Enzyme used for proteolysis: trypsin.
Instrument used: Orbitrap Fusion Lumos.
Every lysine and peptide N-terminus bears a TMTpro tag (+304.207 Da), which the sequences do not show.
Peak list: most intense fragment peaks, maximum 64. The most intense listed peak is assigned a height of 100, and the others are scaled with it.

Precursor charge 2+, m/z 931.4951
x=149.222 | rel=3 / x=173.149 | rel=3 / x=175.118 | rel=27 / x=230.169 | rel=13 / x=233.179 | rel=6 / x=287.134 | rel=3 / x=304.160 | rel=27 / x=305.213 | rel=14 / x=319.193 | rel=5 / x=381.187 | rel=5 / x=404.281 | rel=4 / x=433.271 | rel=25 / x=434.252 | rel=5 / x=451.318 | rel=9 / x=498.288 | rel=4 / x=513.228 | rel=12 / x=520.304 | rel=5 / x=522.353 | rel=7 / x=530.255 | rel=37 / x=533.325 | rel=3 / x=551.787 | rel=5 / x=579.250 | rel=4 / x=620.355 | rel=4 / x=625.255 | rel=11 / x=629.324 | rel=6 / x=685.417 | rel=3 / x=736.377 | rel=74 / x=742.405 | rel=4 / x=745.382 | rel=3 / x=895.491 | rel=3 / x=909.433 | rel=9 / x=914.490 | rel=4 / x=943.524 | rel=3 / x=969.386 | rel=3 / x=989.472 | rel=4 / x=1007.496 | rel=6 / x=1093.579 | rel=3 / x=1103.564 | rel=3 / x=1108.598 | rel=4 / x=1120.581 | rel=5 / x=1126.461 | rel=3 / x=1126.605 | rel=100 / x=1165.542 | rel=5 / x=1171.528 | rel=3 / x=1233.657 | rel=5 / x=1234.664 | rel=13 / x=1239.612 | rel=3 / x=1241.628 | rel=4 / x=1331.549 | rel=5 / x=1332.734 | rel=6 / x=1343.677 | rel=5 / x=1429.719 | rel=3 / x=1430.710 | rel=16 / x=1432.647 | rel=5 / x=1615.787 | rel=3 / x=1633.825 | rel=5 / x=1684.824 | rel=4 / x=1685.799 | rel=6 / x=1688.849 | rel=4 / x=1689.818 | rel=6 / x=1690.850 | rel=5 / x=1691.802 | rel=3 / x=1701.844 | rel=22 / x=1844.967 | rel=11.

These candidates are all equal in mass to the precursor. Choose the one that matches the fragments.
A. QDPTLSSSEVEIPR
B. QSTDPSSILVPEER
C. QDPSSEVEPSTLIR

QSTDPSSILVPEER, labeled B. Tally of matched b and y ions: 5 for A, 15 for B and 3 for C.

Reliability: 99%
Matched peaks: y1 = 175.118, y2-NH3 = 287.134, y2 = 304.160, whole tag = 305.213, b1 = 433.271, PSSIL internal = 498.288, y4-NH3 = 513.228, b2 = 520.304, y4 = 530.255, y5 = 629.324, b4 = 736.377, y6 = 742.405, b7-H2O = 989.472, b7 = 1007.496, b8-NH3 = 1103.564, y10-H2O = 1108.598, b8 = 1120.581, y10 = 1126.605, b9 = 1233.657, y11 = 1241.628, b10 = 1332.734, y13 = 1429.719